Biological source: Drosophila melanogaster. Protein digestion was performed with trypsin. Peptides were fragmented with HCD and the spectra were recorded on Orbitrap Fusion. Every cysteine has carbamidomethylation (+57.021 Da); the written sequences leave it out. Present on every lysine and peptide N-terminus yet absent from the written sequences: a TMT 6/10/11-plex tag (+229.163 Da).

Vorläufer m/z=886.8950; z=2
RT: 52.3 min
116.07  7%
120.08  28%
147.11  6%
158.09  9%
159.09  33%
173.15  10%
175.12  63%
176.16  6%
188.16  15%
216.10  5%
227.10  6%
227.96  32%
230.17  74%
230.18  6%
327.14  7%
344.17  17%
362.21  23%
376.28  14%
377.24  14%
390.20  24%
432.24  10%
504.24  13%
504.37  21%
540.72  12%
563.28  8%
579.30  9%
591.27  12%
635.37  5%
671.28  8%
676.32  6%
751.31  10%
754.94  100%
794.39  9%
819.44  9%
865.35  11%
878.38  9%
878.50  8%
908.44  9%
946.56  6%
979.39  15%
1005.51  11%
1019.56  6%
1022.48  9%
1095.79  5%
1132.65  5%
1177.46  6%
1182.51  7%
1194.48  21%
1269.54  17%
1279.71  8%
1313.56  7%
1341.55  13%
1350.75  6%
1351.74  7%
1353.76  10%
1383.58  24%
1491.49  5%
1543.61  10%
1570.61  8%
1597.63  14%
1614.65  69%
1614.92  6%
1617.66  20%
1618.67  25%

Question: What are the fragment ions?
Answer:
  120.08 immonium F
  158.09 y1-NH3
  159.09 immonium W
  175.12 y1
  216.10 int NT
  230.17 intact tag
  344.17 y2-NH3
  362.21 a1
  390.20 b1
  432.24 y3
  504.24 b2
  563.28 a3
  579.30 y4
  591.27 b3
  676.32 y5-NH3
  751.31 b4
  794.39 y6
  865.35 b5
  878.38 precursor-NH3^2+
  908.44 y7
  979.39 b6
  1022.48 y8
  1177.46 b8-NH3
  1182.51 y9
  1194.48 b8
  1269.54 y10
  1313.56 a9
  1341.55 b9
  1383.58 y11

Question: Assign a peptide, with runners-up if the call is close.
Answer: CNSCNNTNFAWR (prob. 0.99)